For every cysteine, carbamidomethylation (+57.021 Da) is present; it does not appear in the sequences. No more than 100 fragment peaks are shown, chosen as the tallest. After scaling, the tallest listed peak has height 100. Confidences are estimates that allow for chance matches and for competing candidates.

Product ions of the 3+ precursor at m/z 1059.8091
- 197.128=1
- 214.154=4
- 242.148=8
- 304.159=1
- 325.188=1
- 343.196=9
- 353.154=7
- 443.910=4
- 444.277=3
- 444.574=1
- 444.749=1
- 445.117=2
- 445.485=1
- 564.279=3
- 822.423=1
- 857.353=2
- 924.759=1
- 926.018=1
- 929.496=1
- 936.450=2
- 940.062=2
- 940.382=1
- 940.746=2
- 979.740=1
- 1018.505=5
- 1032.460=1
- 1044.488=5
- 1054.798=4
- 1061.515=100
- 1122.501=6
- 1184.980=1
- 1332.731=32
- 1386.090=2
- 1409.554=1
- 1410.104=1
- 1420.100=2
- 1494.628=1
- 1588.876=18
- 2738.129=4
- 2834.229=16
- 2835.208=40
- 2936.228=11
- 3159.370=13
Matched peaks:
| m/z | ion |
|---|---|
| 304.159 | y2 +ER |
| 564.279 | y4 +LM[+15.9949] |
| 936.450 | y8 |
| 1122.501 | y10 +GE |
| 1494.628 | y13 +ENE |
| 2738.129 | y25 |
| 2835.208 | y26 +P |
| 2936.228 | y27 +T |
| 242.148 | b2 +QL |
| 343.196 | b3 +T |
| 325.188 | b3-18 |
| 214.154 | a2 |
Putative peptide: QLTPPEGSSKSEQDQAENEGEDSAVLM[+15.9949]ER
Chance of being right: 90%
Mods: oxidation on M27; Calculated mass: 3176.4052 Da; Precursor mass error: +0.1 ppm; Observed mass: 3176.405 Da; Residues whose order the peaks leave open: Q1-L2, P5-A16, E17-E19, G20-E21, D22-V25, L26-M27, E28-R29

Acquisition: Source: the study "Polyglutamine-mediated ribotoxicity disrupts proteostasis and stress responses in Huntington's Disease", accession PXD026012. The study covers Homo sapiens and Mus musculus. Proteins were proteolysed with trypsin. Where isotope peaks gave a fragment's charge, it was converted to its singly charged m/z.